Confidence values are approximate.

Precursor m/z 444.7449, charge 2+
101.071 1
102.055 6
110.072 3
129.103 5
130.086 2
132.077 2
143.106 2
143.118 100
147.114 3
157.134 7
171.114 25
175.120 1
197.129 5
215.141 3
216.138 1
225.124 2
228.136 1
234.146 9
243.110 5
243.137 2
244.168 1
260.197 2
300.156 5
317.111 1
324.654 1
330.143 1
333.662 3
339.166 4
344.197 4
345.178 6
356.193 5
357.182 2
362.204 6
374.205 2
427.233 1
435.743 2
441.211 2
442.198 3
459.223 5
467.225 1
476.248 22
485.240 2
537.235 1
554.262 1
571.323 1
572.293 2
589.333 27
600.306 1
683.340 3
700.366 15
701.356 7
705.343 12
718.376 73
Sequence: GIELNQSK (almost certain)
Mods: none
Molecular formula: C37H65N11O14
Theoretical neutral mass: 887.4712 Da
Precursor error: +4.5 ppm
Backbone bonds with an ion: 6 of 7
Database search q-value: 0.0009
Protein: Tungsten containing formylmethanofuran dehydrogenase, subunit F (fwdF, Q6LXV1)
Protein positions: 107-114
Protein's organism: Methanococcus maripaludis
Measured neutral mass: 887.475 Da
Residues whose order the peaks leave open: G1-I2
Matched peaks:
| m/z | ion |
|---|---|
| 101.071 | imm(Q) |
| 102.055 | imm(E) |
| 129.103 | y1-H2O |
| 130.086 | y1-NH3 |
| 143.118 | a2 |
| 147.114 | y1 |
| 171.114 | b2 |
| 215.141 | internal IE-CO |
| 216.138 | y2-H2O |
| 225.124 | internal IE-H2O |
| 228.136 | internal LN |
| 234.146 | y2 |
| 243.110 | internal NQ |
| 243.137 | internal IE |
| 300.156 | b3 |
| 330.143 | internal NQS |
| 344.197 | y3-H2O |
| 345.178 | y3-NH3 |
| 356.193 | internal LNQ |
| 362.204 | y3 |
| 435.743 | precursor-H2O²⁺ |
| 459.223 | y4-NH3 |
| 476.248 | y4 |
| 485.240 | internal ELNQ |
| 571.323 | y5-H2O |
| 589.333 | y5 |
| 700.366 | y6-H2O |
| 718.376 | y6 |

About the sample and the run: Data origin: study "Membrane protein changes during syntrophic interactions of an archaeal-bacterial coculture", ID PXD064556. The study covers Nitratidesulfovibrio vulgaris str. Hildenborough and Methanococcus maripaludis S2. Sample details: material: whole cells; medium: CCMA medium, anaerobic, 37 °C; time: stationary phase. For digestion, trypsin was used. Instrument = Orbitrap Exploris 480; fragmentation = HCD.